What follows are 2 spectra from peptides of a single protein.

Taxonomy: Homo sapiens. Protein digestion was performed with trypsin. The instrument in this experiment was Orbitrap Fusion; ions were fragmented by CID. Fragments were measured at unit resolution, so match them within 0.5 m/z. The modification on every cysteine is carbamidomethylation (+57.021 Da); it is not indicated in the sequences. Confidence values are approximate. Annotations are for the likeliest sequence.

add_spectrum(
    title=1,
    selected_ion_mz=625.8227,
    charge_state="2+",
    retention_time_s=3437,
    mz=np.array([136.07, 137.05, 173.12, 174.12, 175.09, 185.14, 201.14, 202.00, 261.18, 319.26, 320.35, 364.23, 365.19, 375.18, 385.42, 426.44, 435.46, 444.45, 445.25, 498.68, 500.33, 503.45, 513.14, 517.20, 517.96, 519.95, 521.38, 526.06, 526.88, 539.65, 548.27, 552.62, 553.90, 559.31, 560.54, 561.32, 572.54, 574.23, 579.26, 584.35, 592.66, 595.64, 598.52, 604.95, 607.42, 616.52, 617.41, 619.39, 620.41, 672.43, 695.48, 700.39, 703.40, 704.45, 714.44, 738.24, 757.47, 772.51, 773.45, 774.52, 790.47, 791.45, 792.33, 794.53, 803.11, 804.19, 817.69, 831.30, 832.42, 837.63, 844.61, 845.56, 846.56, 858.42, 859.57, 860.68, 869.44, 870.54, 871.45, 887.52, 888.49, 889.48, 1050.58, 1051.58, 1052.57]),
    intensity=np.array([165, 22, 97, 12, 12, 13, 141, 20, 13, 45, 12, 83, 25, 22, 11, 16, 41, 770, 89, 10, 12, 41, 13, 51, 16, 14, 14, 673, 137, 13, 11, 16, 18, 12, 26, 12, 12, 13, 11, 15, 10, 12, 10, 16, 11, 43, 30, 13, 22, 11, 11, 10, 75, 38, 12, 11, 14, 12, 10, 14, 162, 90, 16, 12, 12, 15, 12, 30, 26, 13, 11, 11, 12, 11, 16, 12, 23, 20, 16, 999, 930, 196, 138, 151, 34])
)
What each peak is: 375.18 [y3]; 503.45 [y4]; 616.52 [y5]; 703.40 [y6]; 790.47 [y7]; 887.52 [y8]; 444.45 [y8^2+]; 1050.58 [y9]; 526.06 [y9^2+]; 201.14 [b2]; 364.23 [b3]; 869.44 [y8-18]; 435.46 [y8-18^2+]; 173.12 [a2]; 136.07 [imm(Y)]; 365.19 [b3 M+1]; 704.45 [y6 M+1]; 791.45 [y7 M+1]
Candidates, best first:
1) SLYPSSLQAER (prob. 0.99)

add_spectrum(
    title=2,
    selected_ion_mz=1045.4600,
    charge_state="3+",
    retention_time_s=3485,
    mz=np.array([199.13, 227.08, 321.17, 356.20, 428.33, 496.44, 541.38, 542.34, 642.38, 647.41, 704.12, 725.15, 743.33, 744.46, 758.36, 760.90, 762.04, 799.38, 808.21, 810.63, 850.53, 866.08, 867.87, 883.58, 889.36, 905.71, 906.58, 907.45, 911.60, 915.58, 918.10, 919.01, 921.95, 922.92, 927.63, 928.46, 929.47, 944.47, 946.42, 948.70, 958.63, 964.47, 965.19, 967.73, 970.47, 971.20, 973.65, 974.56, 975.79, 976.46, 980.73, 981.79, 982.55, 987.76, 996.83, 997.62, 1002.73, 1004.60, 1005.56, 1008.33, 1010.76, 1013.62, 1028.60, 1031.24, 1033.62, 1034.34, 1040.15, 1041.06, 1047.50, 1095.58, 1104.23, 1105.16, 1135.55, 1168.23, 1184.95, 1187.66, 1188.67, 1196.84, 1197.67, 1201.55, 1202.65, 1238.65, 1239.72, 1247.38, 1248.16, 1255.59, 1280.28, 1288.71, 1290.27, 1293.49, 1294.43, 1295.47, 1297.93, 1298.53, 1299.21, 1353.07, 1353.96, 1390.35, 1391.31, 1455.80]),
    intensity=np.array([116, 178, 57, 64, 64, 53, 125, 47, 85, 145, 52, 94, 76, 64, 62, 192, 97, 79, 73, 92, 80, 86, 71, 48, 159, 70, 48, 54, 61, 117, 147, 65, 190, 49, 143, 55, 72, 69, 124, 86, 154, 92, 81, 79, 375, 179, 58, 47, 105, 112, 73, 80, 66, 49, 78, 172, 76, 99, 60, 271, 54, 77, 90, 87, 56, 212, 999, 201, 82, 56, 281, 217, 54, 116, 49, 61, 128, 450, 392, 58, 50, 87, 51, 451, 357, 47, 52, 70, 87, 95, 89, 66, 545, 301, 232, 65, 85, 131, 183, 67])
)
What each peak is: 321.17 [y3]; 889.36 [y8]; 1004.60 [y9]; 1293.49 [y11]; 647.41 [y11^2+]; 760.90 [y13^2+]; 810.63 [y14^2+]; 918.10 [y16^2+]; 1104.23 [y19^2+]; 1168.23 [y20^2+]; 1196.84 [y21^2+]; 1247.38 [y22^2+]; 1297.93 [y23^2+]; 1390.35 [y25^2+]; 970.47 [y26^3+]; 227.08 [b2]; 356.20 [b3]; 541.38 [b5]; 642.38 [b6]; 743.33 [b7]; 758.36 [b14^2+]; 199.13 [a2]; 542.34 [b5 M+1]; 1005.56 [y9 M+1]; 1294.43 [y11 M+1]
Candidates, best first:
1) ILEGQTTGQEQDTNVNICEDGKDHMQSS (prob. 0.99)

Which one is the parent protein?
Isoform 3 of Ligand-dependent corepressor (LCOR, Q96JN0-3).